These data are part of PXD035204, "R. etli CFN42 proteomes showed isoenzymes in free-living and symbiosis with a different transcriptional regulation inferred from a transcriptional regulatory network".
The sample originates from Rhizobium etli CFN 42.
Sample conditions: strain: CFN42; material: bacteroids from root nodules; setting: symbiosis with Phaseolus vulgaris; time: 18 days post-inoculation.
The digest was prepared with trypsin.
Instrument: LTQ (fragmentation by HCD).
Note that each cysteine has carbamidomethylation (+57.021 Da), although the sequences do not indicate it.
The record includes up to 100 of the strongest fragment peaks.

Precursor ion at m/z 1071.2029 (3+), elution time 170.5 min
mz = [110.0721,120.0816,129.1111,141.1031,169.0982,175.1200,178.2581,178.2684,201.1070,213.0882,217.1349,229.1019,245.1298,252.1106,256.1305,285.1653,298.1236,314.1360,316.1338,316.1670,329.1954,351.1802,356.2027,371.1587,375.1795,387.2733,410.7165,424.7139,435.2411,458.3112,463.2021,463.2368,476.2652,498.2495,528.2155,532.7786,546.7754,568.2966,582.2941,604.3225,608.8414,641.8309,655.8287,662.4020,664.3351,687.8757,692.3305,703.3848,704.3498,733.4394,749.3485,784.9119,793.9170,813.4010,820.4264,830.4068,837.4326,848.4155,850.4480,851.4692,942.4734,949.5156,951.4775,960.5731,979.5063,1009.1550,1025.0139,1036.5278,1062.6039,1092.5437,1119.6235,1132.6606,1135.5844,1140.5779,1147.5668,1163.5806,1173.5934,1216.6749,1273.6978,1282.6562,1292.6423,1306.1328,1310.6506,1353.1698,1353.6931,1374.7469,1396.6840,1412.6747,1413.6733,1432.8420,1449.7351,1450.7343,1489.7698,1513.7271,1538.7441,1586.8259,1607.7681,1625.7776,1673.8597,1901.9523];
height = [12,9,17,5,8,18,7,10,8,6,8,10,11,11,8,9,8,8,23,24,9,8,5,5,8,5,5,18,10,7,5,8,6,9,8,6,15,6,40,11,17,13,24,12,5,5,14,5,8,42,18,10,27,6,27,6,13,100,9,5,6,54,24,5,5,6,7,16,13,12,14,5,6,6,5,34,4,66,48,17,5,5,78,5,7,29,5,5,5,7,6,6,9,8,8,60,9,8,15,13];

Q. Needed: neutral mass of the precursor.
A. Applying (m/z − 1.00728) × 3 yields 3210.587 Da.

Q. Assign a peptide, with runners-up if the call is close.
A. HNVFGHGVPFAFPMSPDTGPGLTDAGFALVR
Match confidence: 99%

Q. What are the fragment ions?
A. {"110.0721": "immonium H", "120.0816": "immonium F", "175.1200": "y1", "201.1070": "int PM-CO", "213.0882": "int PD", "217.1349": "int PF-CO", "229.1019": "int PM", "245.1298": "int PF", "252.1106": "b2", "256.1305": "int TGP", "298.1236": "int PMS-H2O", "314.1360": "int PDT", "316.1338": "int PMS", "316.1670": "int PFA", "351.1802": "b3", "371.1587": "int PDTG", "375.1795": "b7++", "387.2733": "y3", "424.7139": "b8++", "458.3112": "y4", "463.2021": "int FPMS", "463.2368": "int PFAF", "498.2495": "b4", "528.2155": "int PMSPD", "546.7754": "b10++", "582.2941": "b11++", "608.8414": "y12++", "655.8287": "b12++", "662.4020": "y6", "664.3351": "a6", "687.8757": "y14++", "692.3305": "b6", "704.3498": "b13++", "733.4394": "y7", "749.3485": "b7", "784.9119": "y16-H2O++", "793.9170": "y16++", "820.4264": "a8", "830.4068": "b8-H2O", "837.4326": "y17++", "848.4155": "b8", "942.4734": "y19-H2O++", "949.5156": "y9", "951.4775": "y19++", "1025.0139": "y20++", "1062.6039": "y10", "1092.5437": "b10", "1119.6235": "y11", "1135.5844": "a11", "1163.5806": "b11", "1173.5934": "y23-H2O++", "1216.6749": "y12", "1273.6978": "y13", "1282.6562": "a12", "1292.6423": "b12-H2O", "1310.6506": "b12", "1374.7469": "y14", "1489.7698": "y15", "1538.7441": "b14", "1586.8259": "y16", "1607.7681": "b15-H2O", "1625.7776": "b15", "1673.8597": "y17", "1901.9523": "y19"}

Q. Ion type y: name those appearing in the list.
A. y1, y3, y4, y6, y7, y9, y10, y11, y12, y13, y14, y15, y16, y17, y19 and y20.

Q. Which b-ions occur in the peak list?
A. b2, b3, b4, b6, b7, b8, b10, b11, b12, b13, b14 and b15.